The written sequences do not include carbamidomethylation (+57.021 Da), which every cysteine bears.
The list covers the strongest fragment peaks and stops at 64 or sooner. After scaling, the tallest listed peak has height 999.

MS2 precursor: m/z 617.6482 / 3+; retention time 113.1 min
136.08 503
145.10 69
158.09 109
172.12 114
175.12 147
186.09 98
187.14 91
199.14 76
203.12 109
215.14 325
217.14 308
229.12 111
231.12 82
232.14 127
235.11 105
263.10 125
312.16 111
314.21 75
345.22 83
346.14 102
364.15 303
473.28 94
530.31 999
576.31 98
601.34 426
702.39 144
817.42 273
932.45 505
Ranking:
* FDTLVVMIDDTAGQLGR (99%)
Formula: C80H131N21O27S
Calculated mass: 1849.9244 Da
Cleavages seen: 12 of 16
Stretches of unproven order: F1-D2, L4-V5, V6-I8
Fragment ions: y1 +R (175.12) | y2 +G (232.14) | y3 +L (345.22) | y4 +Q (473.28) | y5 +G (530.31) | y6 +A (601.34) | y7 +T (702.39) | y8 +D (817.42) | y9 +D (932.45) | b2 +FD (263.10) | b3 +T (364.15) | b5 +LV (576.31) | y1-17 (158.09) | b3-18 (346.14) | a2 (235.11) | internal GQ (186.09) | internal TL-28 (187.14) | internal VV (199.14) | internal VM-28 (203.12) | internal TL (215.14) | internal ID (229.12) | internal VM (231.12) | internal TLV (314.21)

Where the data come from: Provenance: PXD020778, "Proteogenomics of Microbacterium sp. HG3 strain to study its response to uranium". This one is from Microbacterium sp. Conditions of this sample: strain: HG3. The proteins had been digested by trypsin. Mass spectrometer used: Q Exactive HF.